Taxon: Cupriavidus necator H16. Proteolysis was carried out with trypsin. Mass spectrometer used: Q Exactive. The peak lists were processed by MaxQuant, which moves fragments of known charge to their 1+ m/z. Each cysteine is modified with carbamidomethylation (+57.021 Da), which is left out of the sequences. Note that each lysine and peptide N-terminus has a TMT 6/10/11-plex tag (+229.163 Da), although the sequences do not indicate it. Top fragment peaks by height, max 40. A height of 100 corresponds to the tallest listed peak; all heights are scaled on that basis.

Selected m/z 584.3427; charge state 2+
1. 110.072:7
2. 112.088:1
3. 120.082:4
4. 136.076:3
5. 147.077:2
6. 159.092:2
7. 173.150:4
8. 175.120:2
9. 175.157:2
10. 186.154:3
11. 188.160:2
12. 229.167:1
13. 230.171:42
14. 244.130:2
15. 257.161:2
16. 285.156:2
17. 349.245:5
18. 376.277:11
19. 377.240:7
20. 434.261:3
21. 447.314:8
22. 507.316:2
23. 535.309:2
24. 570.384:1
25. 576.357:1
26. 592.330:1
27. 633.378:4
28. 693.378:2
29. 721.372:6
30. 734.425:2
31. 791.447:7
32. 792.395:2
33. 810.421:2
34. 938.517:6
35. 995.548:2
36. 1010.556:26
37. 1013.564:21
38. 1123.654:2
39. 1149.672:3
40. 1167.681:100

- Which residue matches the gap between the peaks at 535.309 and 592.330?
  The peaks are 57.021 apart, matching glycine (G) with residue mass 57.021.

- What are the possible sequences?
  * FGTGEAK, almost certain, 99%

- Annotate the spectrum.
  1167.681 precursor, 230.171 tag ion, 376.277 y1, 447.314 y2, 791.447 y6, 377.240 b1, 721.372 b5, 349.245 a1, 633.378 y4, 120.082 F immonium, 434.261 b2, 693.378 a5, 734.425 y5, 535.309 b3, 507.316 a3, 592.330 b4, 576.357 y3

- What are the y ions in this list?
  y1, y2, y3, y4, y5 and y6.

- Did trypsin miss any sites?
  None were missed.

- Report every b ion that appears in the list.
  b1, b2, b3, b4 and b5.

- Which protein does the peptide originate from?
  Potassium binding protein Kbp (lysM, Q0KCT9), residues 15 to 21.